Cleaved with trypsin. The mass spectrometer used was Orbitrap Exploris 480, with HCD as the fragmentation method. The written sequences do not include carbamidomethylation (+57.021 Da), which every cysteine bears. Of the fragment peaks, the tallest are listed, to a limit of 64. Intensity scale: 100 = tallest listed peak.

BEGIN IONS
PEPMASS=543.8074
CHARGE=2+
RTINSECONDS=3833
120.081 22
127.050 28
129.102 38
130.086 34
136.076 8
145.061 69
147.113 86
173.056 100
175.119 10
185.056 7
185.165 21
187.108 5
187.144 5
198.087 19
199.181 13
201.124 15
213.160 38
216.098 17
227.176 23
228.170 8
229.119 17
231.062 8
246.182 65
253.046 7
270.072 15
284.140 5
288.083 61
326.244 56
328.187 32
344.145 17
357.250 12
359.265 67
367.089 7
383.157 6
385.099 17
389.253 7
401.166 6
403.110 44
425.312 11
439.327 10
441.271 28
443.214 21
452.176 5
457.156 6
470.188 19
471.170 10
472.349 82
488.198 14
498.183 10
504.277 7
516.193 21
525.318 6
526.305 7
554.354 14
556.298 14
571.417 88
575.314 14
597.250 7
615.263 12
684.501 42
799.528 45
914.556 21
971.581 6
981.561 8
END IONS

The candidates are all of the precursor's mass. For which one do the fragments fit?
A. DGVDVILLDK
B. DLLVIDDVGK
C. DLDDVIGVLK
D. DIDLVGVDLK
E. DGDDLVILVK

It is E, DGDDLVILVK. b and y ions with a match: 4 for A, 5 for B, 5 for C, 5 for D and 14 for E.

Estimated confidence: 99%
Peak labels: 147.113 y1+, 246.182 y2+, 359.265 y3+, 472.349 y4+, 571.417 y5+, 684.501 y6+, 799.528 y7+, 914.556 y8+, 971.581 y9+, 173.056 b2+, 288.083 b3+, 403.110 b4+, 516.193 b5+, 615.263 b6+, 129.102 y1-H2O+, 130.086 y1-NH3+, 228.170 y2-H2O+, 270.072 b3-H2O+, 385.099 b4-H2O+, 498.183 b5-H2O+, 597.250 b6-H2O+, 145.061 a2+, 488.198 a5+, 185.165 LV-CO internal, 199.181 IL-CO internal, 201.124 DL-CO internal, 213.160 LV internal, 227.176 IL internal, 229.119 DL internal, 231.062 DD internal, 326.244 LVI internal, 328.187 DLV internal, 344.145 DDL internal, 401.166 GDDL internal, 425.312 VILV internal, 439.327 LVIL internal, 441.271 DLVI internal, 443.214 DDLV internal